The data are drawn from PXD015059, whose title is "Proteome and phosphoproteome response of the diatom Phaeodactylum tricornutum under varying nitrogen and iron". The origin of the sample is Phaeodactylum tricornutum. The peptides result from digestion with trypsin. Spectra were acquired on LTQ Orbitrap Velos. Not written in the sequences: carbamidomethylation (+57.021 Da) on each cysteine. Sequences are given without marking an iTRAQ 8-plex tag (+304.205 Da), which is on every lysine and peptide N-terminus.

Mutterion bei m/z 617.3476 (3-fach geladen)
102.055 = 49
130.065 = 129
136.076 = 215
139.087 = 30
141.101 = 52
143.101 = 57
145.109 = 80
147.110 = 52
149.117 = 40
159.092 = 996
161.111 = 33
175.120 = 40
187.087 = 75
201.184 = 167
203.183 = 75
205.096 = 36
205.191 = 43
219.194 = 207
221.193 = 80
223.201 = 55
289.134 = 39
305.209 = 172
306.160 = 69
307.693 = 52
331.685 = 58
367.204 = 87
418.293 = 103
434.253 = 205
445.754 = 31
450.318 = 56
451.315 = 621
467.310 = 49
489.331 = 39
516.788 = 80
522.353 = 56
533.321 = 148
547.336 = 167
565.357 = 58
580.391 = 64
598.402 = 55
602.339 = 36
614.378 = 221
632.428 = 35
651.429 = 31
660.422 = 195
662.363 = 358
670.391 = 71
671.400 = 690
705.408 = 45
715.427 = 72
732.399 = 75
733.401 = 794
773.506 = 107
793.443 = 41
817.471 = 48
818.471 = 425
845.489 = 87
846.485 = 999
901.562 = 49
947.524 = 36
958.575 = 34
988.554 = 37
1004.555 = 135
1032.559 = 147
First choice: EVEALWFGYK
Assignment confidence: 99%
Competing matches: none
Modifications: only the fixed ones; Elemental formula: C75[13C]14H132N18[15N]2O22; Matched intensity: 66%; Bonds covered: 9 of 9; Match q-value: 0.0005; Neutral mass: 1849.021 Da; Residues the ladder does not order: none
Ions assigned:
846.485,b5
159.092,immonium W
733.401,b4
671.400,y3
451.315,y1
818.471,y4
662.363,b3
614.378,y2
136.076,immonium Y
434.253,b1
305.209,intact tag
533.321,b2
1032.559,b6
1004.555,y5
307.693,y2²⁺
102.055,immonium E
705.408,a4
205.096,internal FG